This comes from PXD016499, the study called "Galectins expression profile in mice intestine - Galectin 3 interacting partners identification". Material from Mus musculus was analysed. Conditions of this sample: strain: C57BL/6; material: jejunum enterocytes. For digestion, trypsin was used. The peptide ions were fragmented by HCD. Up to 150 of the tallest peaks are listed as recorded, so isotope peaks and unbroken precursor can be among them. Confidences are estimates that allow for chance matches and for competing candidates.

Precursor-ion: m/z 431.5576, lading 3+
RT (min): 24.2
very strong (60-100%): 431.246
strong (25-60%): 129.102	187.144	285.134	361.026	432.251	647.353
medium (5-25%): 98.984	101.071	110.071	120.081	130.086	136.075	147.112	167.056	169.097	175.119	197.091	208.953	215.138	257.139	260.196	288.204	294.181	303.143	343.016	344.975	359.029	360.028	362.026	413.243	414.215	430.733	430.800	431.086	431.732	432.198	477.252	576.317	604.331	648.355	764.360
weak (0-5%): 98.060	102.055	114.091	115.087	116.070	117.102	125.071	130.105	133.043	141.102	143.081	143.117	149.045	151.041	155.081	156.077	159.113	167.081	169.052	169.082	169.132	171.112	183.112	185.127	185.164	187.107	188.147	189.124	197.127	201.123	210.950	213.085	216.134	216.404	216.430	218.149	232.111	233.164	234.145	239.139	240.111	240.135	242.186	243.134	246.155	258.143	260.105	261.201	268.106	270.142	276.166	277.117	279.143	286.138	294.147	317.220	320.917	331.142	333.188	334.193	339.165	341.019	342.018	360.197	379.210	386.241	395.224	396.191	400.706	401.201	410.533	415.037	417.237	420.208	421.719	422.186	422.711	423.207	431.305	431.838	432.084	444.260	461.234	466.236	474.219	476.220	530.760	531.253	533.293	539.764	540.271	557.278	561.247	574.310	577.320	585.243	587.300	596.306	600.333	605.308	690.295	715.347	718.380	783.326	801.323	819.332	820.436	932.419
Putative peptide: TLEESKETDIK (prob. 99%)
PTMs: none | Calculated mass: 1291.6507 Da | Bonds covered: 6 of 10 | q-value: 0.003 | Taxon: Mus musculus | Precursor neutral mass: 1291.651 Da | Stretches of unproven order: S5-K6, E7-D9
Peak annotations:
m/z 102.055: imm(E)
m/z 129.102: y1-H2O
m/z 130.086: y1-NH3
m/z 130.105: y1-H2O iso1
m/z 147.112: y1
m/z 187.144: a2
m/z 188.147: a2 iso1
m/z 197.127: b2-H2O
m/z 215.138: b2
m/z 242.186: y2-H2O
m/z 260.196: y2
m/z 261.201: y2 iso1
m/z 466.236: y8-H2O++
m/z 530.760: y9-H2O++
m/z 531.253: y9-NH3++
m/z 539.764: y9++
m/z 587.300: y5-H2O
m/z 596.306: y10++
m/z 605.308: y5
m/z 820.436: y7
Apparently also in the isolation window: VC(cam)ALGESK (2+), giving y2 234.145, b2 260.105, b3 331.142, y4 420.208, y5 533.293, y6 604.331, y7 764.360